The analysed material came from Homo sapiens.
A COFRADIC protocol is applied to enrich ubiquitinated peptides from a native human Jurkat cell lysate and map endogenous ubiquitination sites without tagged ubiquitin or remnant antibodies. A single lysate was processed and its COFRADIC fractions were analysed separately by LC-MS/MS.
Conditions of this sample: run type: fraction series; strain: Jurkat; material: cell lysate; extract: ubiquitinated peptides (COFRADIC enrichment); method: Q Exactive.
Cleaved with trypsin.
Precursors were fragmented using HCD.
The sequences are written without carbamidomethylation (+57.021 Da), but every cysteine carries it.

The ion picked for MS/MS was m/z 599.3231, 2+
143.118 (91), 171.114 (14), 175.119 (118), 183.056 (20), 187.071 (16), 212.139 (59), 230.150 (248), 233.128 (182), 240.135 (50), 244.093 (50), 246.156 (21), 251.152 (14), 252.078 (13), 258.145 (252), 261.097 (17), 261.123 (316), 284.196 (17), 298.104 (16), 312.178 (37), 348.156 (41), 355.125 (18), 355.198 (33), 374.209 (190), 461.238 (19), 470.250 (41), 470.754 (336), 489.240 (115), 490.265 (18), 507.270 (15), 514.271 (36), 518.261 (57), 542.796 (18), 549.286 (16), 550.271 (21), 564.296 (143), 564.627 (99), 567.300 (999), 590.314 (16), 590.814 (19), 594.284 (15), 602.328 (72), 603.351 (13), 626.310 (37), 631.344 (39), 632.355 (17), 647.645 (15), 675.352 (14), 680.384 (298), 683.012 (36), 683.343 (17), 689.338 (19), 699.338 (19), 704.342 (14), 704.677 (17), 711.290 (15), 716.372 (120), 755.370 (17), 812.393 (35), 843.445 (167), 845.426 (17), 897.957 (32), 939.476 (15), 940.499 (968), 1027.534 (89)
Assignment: (+42.01)-KSPYLPSAHR - 99%
Mods: acetylation on the N-terminus; Formula: C54H84N16O15; Precursor error: +1.2 ppm; Matched intensity: 80%; Order not fixed by the main ion series: S7-A8
Explained peaks:
mz,ion
567.300,y5
940.499,y8
470.754,y8++
261.123,int PY
680.384,y6
258.145,b2
230.150,a2
374.209,int PYL
233.128,int PY-CO
843.445,y7
175.119,y1
143.118,a1
1027.534,y9
518.261,b4
240.135,b2-H2O
470.250,y4
348.156,int SPY
631.344,b5
312.178,y2
514.271,y9++
355.198,b3
550.271,y5-NH3
590.814,prec-NH3++
461.238,int SPYL
490.265,a4
590.314,prec-H2O++
549.286,y5-H2O
171.114,b1
603.351,a5